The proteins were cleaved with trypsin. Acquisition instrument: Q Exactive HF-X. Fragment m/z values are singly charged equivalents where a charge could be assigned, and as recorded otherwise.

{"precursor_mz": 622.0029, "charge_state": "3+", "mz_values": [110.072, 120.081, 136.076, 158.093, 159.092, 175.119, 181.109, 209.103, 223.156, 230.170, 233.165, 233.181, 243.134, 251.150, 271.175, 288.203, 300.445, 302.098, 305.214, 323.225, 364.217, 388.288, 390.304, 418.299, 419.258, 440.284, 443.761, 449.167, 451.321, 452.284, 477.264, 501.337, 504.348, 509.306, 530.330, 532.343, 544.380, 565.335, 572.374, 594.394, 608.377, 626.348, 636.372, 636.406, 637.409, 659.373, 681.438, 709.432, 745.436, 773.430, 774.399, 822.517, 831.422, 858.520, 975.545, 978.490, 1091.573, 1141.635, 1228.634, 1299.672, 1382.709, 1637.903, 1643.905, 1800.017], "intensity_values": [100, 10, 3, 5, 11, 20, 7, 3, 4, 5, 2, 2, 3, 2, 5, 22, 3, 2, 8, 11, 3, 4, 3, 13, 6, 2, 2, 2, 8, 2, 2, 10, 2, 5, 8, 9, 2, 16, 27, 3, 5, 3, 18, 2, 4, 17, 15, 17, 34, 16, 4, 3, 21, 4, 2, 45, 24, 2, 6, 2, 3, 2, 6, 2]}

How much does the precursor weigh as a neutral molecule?
Computed: 1862.987 Da. Method: (m/z − 1.00728) × 3.

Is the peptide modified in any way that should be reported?
Modified: yes (a TMTpro tag on the N-terminus and oxidation on M2).

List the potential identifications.
[TMTpro]-LM[Oxidation]AHLFGDELEIR (confident, 99%)

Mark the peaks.
110.072 → imm. H
120.081 → imm. F
158.093 → y1-NH3
175.119 → y1
181.109 → AH-CO internal
209.103 → AH internal
223.156 → HL-CO internal
243.134 → EL internal
251.150 → HL internal
271.175 → y2-NH3
288.203 → y2
302.098 → GDE internal
305.214 → cleaved tag
390.304 → a1
418.299 → b1
443.761 → b5²⁺
449.167 → FGDE internal
501.337 → b2-CH4SO
530.330 → y4
565.335 → b2
572.374 → b3-CH4SO
608.377 → a3
636.372 → b3
659.373 → y5
709.432 → b4-CH4SO
745.436 → a4
773.430 → b4
774.399 → y6
822.517 → b5-CH4SO
831.422 → y7
978.490 → y8
1091.573 → y9
1141.635 → b8-CH4SO
1228.634 → y10
1299.672 → y11
1382.709 → y12-CH4SO

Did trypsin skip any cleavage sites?
Count: 0.

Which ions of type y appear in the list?
y1, y2, y4, y5, y6, y7, y8, y9, y10 and y11.

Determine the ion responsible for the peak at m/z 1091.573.
The ion observed at m/z 1091.573 is y9. It represents the last 9 residues (LFGDELEIR), charge 1+.

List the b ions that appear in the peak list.
b1, b2, b3, b4 and b5.